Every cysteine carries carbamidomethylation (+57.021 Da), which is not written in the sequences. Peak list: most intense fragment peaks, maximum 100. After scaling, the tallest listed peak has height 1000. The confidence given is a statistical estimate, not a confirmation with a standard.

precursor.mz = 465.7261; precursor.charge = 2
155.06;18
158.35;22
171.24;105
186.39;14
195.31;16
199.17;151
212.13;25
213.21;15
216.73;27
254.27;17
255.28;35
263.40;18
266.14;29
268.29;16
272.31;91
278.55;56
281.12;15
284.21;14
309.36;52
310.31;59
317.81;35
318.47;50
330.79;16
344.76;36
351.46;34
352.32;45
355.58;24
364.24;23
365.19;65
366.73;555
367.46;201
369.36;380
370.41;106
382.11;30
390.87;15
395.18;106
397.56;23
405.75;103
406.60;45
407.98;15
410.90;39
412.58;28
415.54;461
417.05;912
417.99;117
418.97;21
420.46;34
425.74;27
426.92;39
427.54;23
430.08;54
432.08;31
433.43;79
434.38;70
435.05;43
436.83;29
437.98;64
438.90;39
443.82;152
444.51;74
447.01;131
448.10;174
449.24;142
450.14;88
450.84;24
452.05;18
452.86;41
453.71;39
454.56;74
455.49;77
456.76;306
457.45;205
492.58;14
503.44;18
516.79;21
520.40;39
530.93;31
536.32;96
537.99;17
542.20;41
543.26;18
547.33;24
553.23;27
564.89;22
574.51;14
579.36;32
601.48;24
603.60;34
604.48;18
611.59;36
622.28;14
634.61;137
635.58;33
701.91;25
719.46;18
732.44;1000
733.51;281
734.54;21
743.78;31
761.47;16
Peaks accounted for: 732.44 y6, 417.05 parent-98(2+), 366.73 y6(2+), 415.54 y7(2+), 369.36 y3, 456.76 parent-18(2+), 733.51 y6 isotope, 199.17 b2, 370.41 y3 isotope, 395.18 b4, 171.24 a2, 536.32 y4, 272.31 y2, 352.32 y3-17
Peptide: TPPVS[Phospho]PPR
Est. probability: 0.99
Modified residues: phosphorylation on S5
Chemical formula: C38H64N11O14P
Precursor error: +0.5 ppm
Bonds covered: 5 of 7
Protein match: Regulatory-associated protein of TOR 1 (RAPTOR1, Q93YQ1)
Protein positions: 912-919
Taxon: Arabidopsis thaliana
Measured neutral mass: 929.438 Da

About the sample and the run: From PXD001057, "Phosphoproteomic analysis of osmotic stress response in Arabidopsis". The analysed material came from Arabidopsis thaliana. Sample conditions: strain: Columbia-0; genotype: wild type; time: 10 d growth, 5 min treatment; medium: modified Murashige and Skoog liquid medium with 1% sucrose; extract: soluble fraction, phosphopeptides enriched by TiO2; fraction: SCX fraction 5. The instrument was LTQ Orbitrap. The fragment scans are low resolution (about ±0.5 m/z).